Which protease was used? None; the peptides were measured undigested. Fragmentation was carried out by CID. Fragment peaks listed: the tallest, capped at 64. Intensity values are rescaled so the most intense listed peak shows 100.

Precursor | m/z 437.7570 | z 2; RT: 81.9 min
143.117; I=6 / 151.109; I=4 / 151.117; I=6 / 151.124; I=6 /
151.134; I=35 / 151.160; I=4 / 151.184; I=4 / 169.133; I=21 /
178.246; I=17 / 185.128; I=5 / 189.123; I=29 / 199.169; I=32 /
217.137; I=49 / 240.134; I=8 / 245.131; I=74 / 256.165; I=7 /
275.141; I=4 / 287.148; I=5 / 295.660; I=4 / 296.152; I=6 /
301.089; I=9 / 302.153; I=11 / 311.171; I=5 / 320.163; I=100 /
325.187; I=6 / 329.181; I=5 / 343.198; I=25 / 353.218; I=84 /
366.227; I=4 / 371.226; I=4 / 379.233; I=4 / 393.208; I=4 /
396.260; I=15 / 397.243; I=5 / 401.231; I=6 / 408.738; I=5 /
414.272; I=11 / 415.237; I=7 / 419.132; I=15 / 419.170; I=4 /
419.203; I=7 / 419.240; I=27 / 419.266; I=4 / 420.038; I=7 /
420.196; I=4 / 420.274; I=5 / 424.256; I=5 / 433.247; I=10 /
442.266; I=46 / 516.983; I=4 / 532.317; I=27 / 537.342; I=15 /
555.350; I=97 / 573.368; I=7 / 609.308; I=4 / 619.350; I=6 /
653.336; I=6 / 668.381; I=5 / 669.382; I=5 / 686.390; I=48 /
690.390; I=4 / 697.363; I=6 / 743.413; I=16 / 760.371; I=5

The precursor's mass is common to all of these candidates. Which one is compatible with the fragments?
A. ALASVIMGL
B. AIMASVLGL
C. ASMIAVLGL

The answer is A, ALASVIMGL. Matched b and y ions per candidate: 13 for A, 5 for B and 3 for C.

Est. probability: 0.99
Interpreted peaks:
189.123  y2
320.163  y3
433.247  y4
532.317  y5
619.350  y6
690.390  y7
185.128  b2
256.165  b3
343.198  b4
442.266  b5
555.350  b6
686.390  b7
743.413  b8
302.153  y3-H2O
415.237  y4-H2O
325.187  b4-H2O
424.256  b5-H2O
537.342  b6-H2O
668.381  b7-H2O
414.272  a5
217.137  int IM-CO
245.131  int IM
371.226  int LASV